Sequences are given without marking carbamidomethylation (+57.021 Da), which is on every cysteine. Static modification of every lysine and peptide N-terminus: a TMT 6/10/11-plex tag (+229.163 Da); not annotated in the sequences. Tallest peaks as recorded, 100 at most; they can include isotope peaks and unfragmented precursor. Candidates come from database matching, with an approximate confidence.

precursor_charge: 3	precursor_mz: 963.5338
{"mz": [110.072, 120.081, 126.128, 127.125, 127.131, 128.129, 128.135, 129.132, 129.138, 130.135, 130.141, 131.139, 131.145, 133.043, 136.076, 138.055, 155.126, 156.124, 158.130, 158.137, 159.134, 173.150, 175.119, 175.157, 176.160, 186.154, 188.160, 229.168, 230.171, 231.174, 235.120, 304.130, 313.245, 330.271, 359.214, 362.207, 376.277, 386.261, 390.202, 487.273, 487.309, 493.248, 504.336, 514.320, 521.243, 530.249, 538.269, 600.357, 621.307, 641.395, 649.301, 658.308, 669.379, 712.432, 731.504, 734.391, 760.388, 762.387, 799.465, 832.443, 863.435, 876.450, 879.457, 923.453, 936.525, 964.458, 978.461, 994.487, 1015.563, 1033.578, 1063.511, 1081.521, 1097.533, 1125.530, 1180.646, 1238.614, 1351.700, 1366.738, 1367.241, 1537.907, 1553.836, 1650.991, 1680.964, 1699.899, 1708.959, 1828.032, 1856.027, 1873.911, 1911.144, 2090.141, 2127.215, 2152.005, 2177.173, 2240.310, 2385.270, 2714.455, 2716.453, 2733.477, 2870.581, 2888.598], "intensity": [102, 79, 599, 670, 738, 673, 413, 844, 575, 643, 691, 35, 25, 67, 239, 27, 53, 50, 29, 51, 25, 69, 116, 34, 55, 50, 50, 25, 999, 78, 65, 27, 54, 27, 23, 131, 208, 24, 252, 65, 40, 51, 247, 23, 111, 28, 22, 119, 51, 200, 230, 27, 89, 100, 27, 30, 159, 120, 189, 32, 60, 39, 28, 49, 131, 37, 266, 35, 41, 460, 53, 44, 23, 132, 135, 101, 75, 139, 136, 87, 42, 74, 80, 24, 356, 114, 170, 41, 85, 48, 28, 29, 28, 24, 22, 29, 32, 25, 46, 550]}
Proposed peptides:
1) CMQLTDFILKFPHSAHQK, 0.99
Elemental formula: C123[13C]12H213N30[15N]3O32S2 | Mass error: -0.5 ppm | Intensity explained: 84% | Bonds covered: 17 of 17 | Residues whose order the peaks leave open: none
Peak assignments: 376.277 y1 +K | 504.336 y2 +Q | 641.395 y3 +H | 712.432 y4 +A | 799.465 y5 +S | 936.525 y6 +H | 1033.578 y7 +P | 1180.646 y8 +F | 1537.907 y9 +K | 1650.991 y10 +L | 1911.144 y12 +FI | 2127.215 y14 +TD | 2240.310 y15 +L | 390.202 b1 +C | 521.243 b2 +M | 649.301 b3 +Q | 762.387 b4 +L | 863.435 b5 +T | 978.461 b6 +D | 1125.530 b7 +F | 1238.614 b8 +I | 1351.700 b9 +L | 1708.959 b10 +K | 1856.027 b11 +F | 2090.141 b13 +PH | 2177.173 b14 +S | 2385.270 b16 +AH | 487.309 y2-NH3 | 1015.563 y7-H2O | 362.207 a1 | 493.248 a2 | 621.307 a3 | 734.391 a4 | 1097.533 a7 | 1680.964 a10 | 1828.032 a11 | 2888.598 prec | 235.120 internal PH | 530.249 internal PHSAH | 658.308 internal PHSAHQ | 731.504 internal FILK | 110.072 immonium H | 120.081 immonium F | 133.043 immonium C(cam) | 230.171 tag ion | 126.128 tag reporter | 127.125 tag reporter | 127.131 tag reporter | 128.129 tag reporter | 128.135 tag reporter | 129.132 tag reporter | 129.138 tag reporter | 130.135 tag reporter | 130.141 tag reporter | 131.139 tag reporter | 131.145 tag reporter | 231.174 tag ion iso1

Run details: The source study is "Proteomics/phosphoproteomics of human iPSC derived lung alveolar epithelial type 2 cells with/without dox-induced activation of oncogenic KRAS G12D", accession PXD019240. Organism: Homo sapiens. Recorded for this sample: strain: iPSC line with NKX2-1 GFP and SFTPC tdTomato reporters; material: iPSC-derived alveolar epithelial type 2 cells; genotype: doxycycline-inducible KRAS G12D in AAVS1; extract: whole proteome; tmt mix: doxycycline vs vehicle. Digestion enzyme: trypsin. Spectra were acquired on Q Exactive HF-X. Fragment peaks have been charge-reduced to 1+ wherever their charge could be determined.